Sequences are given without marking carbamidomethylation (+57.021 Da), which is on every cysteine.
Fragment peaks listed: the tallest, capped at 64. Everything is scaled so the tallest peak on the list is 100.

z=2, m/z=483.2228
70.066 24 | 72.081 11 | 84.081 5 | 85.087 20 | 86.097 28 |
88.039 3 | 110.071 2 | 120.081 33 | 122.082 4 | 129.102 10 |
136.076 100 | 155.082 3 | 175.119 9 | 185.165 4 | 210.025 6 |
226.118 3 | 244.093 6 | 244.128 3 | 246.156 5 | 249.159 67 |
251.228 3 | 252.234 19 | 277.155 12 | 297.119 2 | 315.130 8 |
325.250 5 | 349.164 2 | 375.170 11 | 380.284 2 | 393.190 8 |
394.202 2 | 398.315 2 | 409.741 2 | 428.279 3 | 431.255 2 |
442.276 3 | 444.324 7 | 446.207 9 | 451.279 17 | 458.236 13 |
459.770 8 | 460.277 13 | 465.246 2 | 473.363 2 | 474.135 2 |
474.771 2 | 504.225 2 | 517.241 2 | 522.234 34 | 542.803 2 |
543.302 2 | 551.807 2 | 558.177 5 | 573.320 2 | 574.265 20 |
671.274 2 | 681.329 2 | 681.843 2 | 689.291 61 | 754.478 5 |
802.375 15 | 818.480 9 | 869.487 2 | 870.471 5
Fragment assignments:
* 244.13 = y2 +D[Dehydrated]K
* 375.17 = y3 +M
* 446.21 = y4 +A
* 517.24 = y5 +A
* 574.27 = y6 +G
* 689.29 = y7 +D
* 802.38 = y8 +L
* 277.16 = b2 +YL
* 129.10 = y1-H2O
* 226.12 = y2-H2O
* 671.27 = y7-H2O
* 249.16 = a2
* 244.09 = int. DGA
* 315.13 = int. DGAA
* 84.08 = imm(K-NH3)
* 86.10 = imm(L/I)
* 88.04 = imm(D)
* 136.08 = imm(Y)
Suggested sequence: YLDGAAMD[Dehydrated]K, probability 0.90
PTMs: dehydration on D8
Formula: C42H64N10O14S
Monoisotopic mass: 964.4324 Da
Mass error: -1.4 ppm
Matched intensity: 54%
Cleavages seen: 7 of 8
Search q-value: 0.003
From protein: Allophycocyanin beta chain (apcB, Q01952)
Location: 18-26
Observed mass: 964.431 Da

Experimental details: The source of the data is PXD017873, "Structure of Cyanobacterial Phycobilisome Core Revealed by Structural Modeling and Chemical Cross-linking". The sample was taken from Synechocystis sp. PCC 6803 substr. GT-S. The study aims to model the structure of the cyanobacterial phycobilisome core and its coupling to the photosystems. Isolated phycobilisome core preparations were cross-linked with an isotope-coded cross-linker, and the cross-links were identified by mass spectrometry. The cross-link restraints were combined with homology modeling. Conditions of this sample: treatment: BS3 chemical cross-linking. Enzyme used for proteolysis: trypsin. The peptides were measured on Q Exactive HF.